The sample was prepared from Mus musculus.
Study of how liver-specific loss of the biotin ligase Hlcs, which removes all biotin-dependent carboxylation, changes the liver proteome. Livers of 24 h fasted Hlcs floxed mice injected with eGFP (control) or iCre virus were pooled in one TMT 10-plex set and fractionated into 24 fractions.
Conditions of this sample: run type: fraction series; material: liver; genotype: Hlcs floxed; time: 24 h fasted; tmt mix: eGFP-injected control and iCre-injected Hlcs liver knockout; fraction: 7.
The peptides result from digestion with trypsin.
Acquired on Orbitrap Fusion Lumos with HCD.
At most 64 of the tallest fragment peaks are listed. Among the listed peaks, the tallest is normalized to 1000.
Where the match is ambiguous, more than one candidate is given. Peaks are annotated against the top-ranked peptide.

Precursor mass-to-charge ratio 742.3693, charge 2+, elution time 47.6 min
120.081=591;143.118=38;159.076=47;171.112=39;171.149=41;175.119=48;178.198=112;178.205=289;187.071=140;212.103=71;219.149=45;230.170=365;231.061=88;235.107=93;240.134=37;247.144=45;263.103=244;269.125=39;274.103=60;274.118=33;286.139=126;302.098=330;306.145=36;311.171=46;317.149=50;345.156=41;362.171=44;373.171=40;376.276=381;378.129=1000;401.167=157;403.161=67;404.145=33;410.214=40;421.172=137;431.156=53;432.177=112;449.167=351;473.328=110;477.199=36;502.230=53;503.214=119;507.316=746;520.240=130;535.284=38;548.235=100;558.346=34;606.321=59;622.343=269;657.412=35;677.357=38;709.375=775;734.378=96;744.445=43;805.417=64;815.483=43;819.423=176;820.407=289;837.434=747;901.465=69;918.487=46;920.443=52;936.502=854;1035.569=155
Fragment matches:
b3: 378.129
y6: 936.502
y4: 709.375
y5: 837.434
y2: 507.316
imm F: 120.081
y1: 376.276
intact tag: 230.170
b4: 449.167
DDA internal: 302.098
y5-NH3: 820.407
y3: 622.343
b2: 263.103
y5-H2O: 819.423
DDAV internal: 401.167
y7: 1035.569
DA internal: 187.071
a4: 421.172
a5: 520.240
DAV internal: 286.139
b5: 548.235
a2: 235.107
DD internal: 231.061
b4-H2O: 431.156
DA-CO internal: 159.076
y6-H2O: 918.487
y5-H2O++: 410.214
AV internal: 171.112
AV-CO internal: 143.118
Putative peptide: FDDAVVQSDMK(+229.16)
Assignment confidence: secure, 99%
Theoretical neutral mass: 1482.7227 Da; Intensity explained: 80%; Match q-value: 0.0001; Residues whose order the peaks leave open: F1-D2